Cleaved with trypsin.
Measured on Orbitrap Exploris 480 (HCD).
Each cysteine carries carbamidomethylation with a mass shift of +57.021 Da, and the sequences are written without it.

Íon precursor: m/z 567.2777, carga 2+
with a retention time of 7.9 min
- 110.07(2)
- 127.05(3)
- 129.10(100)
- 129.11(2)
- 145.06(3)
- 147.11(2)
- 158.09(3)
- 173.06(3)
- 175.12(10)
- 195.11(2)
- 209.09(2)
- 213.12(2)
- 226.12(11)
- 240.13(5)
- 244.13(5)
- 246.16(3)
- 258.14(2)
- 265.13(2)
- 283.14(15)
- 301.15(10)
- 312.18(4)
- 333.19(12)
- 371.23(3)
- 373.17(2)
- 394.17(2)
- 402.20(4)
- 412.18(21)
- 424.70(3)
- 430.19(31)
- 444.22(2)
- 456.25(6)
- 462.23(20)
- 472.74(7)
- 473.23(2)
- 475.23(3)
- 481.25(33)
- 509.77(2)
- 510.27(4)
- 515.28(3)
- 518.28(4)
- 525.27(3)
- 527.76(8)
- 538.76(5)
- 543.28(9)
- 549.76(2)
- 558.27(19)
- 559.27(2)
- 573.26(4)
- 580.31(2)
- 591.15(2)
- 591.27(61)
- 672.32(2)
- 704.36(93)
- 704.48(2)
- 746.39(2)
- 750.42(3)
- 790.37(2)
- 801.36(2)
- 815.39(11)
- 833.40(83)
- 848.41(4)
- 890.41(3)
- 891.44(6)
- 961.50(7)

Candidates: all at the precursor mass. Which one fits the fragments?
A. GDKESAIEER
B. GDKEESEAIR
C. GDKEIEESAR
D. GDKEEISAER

C, that is, GDKEIEESAR. Matched b and y fragment ions: 9 for A, 9 for B, 16 for C and 11 for D.

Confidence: high
Peak annotations:
145.06	a2
158.09	y1-17
173.06	b2
175.12	y1
240.13	int(KE-18)
244.13	int(DK)
246.16	y2
258.14	int(KE)
283.14	b3-18
301.15	b3
333.19	y3
371.23	int(KEI)
373.17	int(DKE)
402.20	a4
412.18	b4-18
430.19	b4
444.22	y4-18
462.23	y4
472.74	y8-17^2
481.25	y8^2
525.27	b5-18
538.76	y9^2
543.28	b5
558.27	precursor-18^2
573.26	y5-18
591.27	y5
672.32	b6
704.36	y6
801.36	b7
815.39	y7-18
833.40	y7
961.50	y8